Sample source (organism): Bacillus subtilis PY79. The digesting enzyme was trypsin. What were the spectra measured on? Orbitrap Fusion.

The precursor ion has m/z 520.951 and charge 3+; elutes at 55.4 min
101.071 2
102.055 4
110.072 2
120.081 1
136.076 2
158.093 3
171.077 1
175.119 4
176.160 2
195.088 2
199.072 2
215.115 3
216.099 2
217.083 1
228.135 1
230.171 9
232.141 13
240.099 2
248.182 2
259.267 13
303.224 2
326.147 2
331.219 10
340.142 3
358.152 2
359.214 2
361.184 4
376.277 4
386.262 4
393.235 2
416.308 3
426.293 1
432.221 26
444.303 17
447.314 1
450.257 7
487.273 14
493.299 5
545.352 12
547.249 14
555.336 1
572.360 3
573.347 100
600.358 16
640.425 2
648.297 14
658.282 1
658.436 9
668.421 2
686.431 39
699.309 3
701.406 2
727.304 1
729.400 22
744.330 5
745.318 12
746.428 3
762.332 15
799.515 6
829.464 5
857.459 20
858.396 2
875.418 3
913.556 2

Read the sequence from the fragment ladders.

The neutral mass calculated from the precursor m/z 520.951 and charge 3+ is 1559.831 Da.

y series, C-terminal residue first, counted from water plus a proton (19.018):
y1 175.119: +156.101 = R
y2 232.141: +57.022 = G
y3 361.184: +129.043 = E
y4 432.221: +71.037 = A
y5 547.249: +115.028 = D
y6 648.297: +101.048 = T
y8 875.418: +227.121 = a gap that could be A + R, or L/I + N, or Q + V
Delta (MH+ - last y): 685.42 = a gap (residues unknown)

b series, N-terminal residue first, counted from a proton (1.007):
b1 331.219: +330.212 = T with the terminal +229.16
b2 444.303: +113.084 = L/I
b3 573.347: +129.044 = E
b4 686.431: +113.084 = L/I
b5 799.515: +113.084 = L/I
b6 913.556: +114.041 = N

The sequence assigned to this spectrum is (tmt)-TIEILNTDAEGR, and its computed mass is 1559.836 Da. Telling L from I takes more than these masses.

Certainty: secure, 99%
Peak annotations:
- 573.347: b3+
- 686.431: b4+
- 432.221: y4+
- 444.303: b2+
- 547.249: y5+
- 648.297: y6+
- 232.141: y2+
- 545.352: a3+
- 745.318: y7-NH3+
- 331.219: b1+
- 658.436: a4+
- 230.171: tag ion
- 799.515: b5+
- 744.330: y7-H2O+
- 102.055: imm E
- 175.119: y1+
- 361.184: y3+
- 416.308: a2+
- 158.093: y1-NH3+
- 875.418: y8+
- 215.115: y2-NH3+
- 858.396: y8-NH3+
- 668.421: b4-H2O+
- 913.556: b6+
- 216.099: NT internal
- 199.072: TD-H2O internal
- 303.224: a1+
- 228.135: LN internal
- 217.083: TD internal
- 555.336: b3-H2O+
- 426.293: b2-H2O+